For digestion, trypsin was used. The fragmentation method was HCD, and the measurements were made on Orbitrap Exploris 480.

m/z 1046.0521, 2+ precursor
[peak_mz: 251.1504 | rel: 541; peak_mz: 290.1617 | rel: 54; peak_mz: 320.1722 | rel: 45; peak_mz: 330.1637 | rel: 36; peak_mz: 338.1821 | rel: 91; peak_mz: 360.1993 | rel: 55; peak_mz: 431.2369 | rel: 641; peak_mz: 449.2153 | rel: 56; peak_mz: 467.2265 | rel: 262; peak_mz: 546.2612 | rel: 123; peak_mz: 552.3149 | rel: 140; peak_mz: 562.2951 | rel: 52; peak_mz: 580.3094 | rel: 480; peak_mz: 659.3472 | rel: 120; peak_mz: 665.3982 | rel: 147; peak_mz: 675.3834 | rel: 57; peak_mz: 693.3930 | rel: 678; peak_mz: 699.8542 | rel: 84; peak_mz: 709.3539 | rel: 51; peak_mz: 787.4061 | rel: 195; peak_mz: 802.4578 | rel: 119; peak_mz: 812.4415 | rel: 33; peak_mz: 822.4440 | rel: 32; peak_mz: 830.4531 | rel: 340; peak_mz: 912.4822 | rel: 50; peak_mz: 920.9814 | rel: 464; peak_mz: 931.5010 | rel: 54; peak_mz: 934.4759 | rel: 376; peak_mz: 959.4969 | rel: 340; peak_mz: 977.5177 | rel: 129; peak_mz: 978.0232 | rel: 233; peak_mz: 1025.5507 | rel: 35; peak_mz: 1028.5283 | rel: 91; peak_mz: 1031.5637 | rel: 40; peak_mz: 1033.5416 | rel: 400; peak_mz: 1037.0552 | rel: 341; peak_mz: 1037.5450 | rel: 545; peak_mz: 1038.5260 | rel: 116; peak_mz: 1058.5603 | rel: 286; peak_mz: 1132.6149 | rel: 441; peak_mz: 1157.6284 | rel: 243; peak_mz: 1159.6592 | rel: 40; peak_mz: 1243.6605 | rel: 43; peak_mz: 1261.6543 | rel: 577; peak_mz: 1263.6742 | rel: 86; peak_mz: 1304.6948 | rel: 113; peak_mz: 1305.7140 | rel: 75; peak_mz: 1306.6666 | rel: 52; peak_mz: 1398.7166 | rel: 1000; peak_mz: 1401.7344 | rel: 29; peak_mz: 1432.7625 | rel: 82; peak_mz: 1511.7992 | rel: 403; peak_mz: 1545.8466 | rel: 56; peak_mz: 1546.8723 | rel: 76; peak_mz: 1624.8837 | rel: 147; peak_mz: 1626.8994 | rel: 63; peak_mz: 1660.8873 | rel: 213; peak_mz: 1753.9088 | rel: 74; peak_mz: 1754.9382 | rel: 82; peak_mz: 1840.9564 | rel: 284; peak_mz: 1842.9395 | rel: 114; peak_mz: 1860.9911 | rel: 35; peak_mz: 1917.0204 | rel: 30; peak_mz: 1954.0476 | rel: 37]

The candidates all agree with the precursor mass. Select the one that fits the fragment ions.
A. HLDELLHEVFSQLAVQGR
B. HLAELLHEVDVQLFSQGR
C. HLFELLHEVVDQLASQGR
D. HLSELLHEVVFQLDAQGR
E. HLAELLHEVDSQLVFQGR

It is D, HLSELLHEVVFQLDAQGR.

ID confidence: confident, 99%
Fragment assignments: y12 (1398.72); b6 (693.39); y4 (431.24); y11 (1261.65); precursor-NH3 2+ (1037.55); b2 (251.15); b5 (580.31); y16 2+ (920.98); y10 (1132.61); y13 (1511.80); y9 (1033.54); y8 (934.48); precursor-H2O 2+ (1037.06); b7 (830.45); b8 (959.50); b9 (1058.56); y16 (1840.96); b4 (467.23); b10 (1157.63); y17 2+ isotope (978.02); b14 (1660.89); y7 (787.41); y14 (1624.88); a6 (665.40); a5 (552.31); y17 2+ (977.52); y5 (546.26); y6 (659.35); a7 (802.46); b16-NH3 (1842.94); b11 (1304.69); b3 (338.18); y12 2+ (699.85); b12 (1432.76); y15 (1753.91); b6-H2O (675.38); b4-H2O (449.22); b13 (1545.85); y3 (360.20); a8 (931.50); b5-H2O (562.30); b3-H2O (320.17); y17 (1954.05); internal-LSE (330.16); b7-H2O (812.44)